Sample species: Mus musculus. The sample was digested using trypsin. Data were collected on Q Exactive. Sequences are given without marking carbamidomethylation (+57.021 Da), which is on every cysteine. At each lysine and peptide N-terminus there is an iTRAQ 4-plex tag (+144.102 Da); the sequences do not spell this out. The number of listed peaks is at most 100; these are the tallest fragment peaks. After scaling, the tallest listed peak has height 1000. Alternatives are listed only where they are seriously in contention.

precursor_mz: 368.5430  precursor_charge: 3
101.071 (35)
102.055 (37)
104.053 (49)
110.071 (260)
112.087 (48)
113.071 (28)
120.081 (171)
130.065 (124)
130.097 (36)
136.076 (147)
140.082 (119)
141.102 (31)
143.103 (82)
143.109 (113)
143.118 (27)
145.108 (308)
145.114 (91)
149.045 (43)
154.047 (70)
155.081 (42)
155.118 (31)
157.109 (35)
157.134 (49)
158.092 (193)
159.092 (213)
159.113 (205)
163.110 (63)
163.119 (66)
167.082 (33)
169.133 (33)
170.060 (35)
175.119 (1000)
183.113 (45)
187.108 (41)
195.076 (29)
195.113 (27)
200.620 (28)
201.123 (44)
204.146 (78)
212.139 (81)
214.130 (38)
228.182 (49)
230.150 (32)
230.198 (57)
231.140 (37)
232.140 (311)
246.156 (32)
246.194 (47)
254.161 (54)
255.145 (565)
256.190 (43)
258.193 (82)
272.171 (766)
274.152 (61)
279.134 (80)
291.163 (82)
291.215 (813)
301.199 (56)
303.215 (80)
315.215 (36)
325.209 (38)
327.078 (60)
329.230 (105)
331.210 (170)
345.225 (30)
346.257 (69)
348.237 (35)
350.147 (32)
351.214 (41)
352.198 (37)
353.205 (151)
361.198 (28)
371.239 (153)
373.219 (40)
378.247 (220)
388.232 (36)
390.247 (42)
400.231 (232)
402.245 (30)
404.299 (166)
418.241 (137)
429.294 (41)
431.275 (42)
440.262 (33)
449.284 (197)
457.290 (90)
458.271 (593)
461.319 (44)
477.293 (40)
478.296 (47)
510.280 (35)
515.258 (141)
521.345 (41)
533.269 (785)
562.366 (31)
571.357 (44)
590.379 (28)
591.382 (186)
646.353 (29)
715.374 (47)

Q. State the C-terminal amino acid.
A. The residue is arginine (R).

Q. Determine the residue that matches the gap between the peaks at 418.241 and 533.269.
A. Here the gap is 115.028, a match for aspartate (D) with its residue mass of 115.027.

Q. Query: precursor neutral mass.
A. The m/z less the proton mass (1.00728), all multiplied by 3, is 1102.607 Da.

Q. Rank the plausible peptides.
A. SVSDLSVPR, probability 99%

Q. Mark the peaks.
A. [(112.09, "immonium R-NH3"), (145.11, "whole tag"), (157.11, "y1-H2O"), (158.09, "y1-NH3"), (159.11, "int(VS-CO)"), (175.12, "y1"), (183.11, "int(LS-H2O)"), (187.11, "int(VS)"), (201.12, "int(LS)"), (204.15, "a1"), (232.14, "b1"), (254.16, "y2-H2O"), (255.15, "y2-NH3"), (272.17, "y2"), (303.22, "a2"), (331.21, "b2"), (371.24, "y3"), (390.25, "a3"), (400.23, "b3-H2O"), (418.24, "b3"), (440.26, "y4-H2O"), (458.27, "y4"), (515.26, "b4-H2O"), (533.27, "b4"), (571.36, "y5"), (646.35, "b5"), (715.37, "b6-H2O")]

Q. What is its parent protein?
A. Mitochondrial carnitine/acylcarnitine carrier protein (Slc25a20, Q9Z2Z6), residues 203 to 211.